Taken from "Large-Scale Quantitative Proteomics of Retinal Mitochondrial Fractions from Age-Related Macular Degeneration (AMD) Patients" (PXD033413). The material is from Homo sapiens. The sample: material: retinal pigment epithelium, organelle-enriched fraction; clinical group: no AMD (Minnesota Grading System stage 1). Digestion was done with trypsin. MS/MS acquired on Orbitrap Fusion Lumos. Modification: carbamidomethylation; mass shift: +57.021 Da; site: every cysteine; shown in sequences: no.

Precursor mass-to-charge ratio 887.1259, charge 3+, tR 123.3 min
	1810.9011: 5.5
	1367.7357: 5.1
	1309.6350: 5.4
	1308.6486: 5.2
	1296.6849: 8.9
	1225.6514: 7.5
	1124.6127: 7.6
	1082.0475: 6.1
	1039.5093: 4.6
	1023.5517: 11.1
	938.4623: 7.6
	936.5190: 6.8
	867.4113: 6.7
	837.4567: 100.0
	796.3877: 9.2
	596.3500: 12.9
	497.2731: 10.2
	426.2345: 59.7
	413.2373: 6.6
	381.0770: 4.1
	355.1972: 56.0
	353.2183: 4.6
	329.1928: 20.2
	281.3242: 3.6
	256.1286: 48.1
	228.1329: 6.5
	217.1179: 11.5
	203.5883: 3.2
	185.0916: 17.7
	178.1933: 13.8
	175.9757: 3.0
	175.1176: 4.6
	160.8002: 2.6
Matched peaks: [(175.12, "y_1"), (329.19, "y_3"), (596.35, "y_6"), (837.46, "y_9"), (936.52, "y_10"), (1023.55, "y_11"), (1124.61, "y_12"), (1225.65, "y_13"), (1296.68, "y_14"), (1367.74, "y_15"), (1810.90, "y_20"), (1082.05, "y_24++"), (185.09, "b_2"), (256.13, "b_3"), (355.20, "b_4"), (426.23, "b_5"), (497.27, "b_6"), (228.13, "a_3"), (353.22, "internal-AAPL")]
Proposed peptides:
#1 (+42.01)-AAAVAAPLAAGGEEAAATTSVPGSPGLPGR - secure
Modified residues: acetylation on the N-terminus
Molecular formula: C114H187N33O40
Monoisotopic mass: 2658.3613 Da
Error: -2.0 ppm
Bonds covered: 16 of 29
Protein: Leucine-rich repeat and calponin homology domain-containing protein 4 (LRCH4, O75427)
Protein positions: 2-31
Precursor neutral mass: 2658.356 Da